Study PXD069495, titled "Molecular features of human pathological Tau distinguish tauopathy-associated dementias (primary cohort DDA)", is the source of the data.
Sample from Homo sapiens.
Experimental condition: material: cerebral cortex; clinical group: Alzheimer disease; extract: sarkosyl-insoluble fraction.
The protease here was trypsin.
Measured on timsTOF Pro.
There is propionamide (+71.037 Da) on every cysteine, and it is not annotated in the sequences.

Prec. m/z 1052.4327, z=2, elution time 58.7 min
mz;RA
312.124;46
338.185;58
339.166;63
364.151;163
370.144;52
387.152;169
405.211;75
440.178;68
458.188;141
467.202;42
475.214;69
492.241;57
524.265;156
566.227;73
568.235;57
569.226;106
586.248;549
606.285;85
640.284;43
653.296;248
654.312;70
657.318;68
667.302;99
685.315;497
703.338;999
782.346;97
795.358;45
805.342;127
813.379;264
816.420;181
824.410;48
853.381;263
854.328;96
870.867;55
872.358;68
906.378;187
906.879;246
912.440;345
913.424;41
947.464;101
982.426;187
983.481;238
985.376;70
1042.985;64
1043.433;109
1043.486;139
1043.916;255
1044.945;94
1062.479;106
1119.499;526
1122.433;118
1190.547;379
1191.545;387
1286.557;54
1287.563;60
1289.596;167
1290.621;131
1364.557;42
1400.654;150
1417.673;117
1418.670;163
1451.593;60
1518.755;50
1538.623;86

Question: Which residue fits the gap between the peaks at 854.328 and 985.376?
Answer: That is a gap of 131.048, so it matches methionine (M) (residue mass 131.040).

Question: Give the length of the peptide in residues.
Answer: Peptide length = 17 residues.

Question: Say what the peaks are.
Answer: 338.19 is y_2 +YR | 524.27 is y_3 +W | 653.30 is y_4 +E | 782.35 is y_5 +E | 853.38 is y_6 +A | 982.43 is y_7 +E | 1119.50 is y_8 +H | 1364.56 is y_10 +NM | 1451.59 is y_11 +S | 1538.62 is y_12 +S | 805.34 is y_13²⁺ +A | 870.87 is y_14²⁺ +M | 906.38 is y_15²⁺ +A | 364.15 is b_3 +YEA | 566.23 is b_5 +MA | 854.33 is b_8 +SSN | 985.38 is b_9 +M | 1122.43 is b_10 +H | 1043.43 is precursor-H2O²⁺ | 1043.92 is precursor-NH3²⁺ | 906.88 is y_15²⁺ isotope

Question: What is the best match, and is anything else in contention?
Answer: YEAMASSNMHEAEEWYR
P(correct): 99%

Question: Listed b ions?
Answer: b3, b5, b8, b9 and b10.

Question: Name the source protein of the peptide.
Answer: Glial fibrillary acidic protein (GFAP, P14136), residues 242 to 258.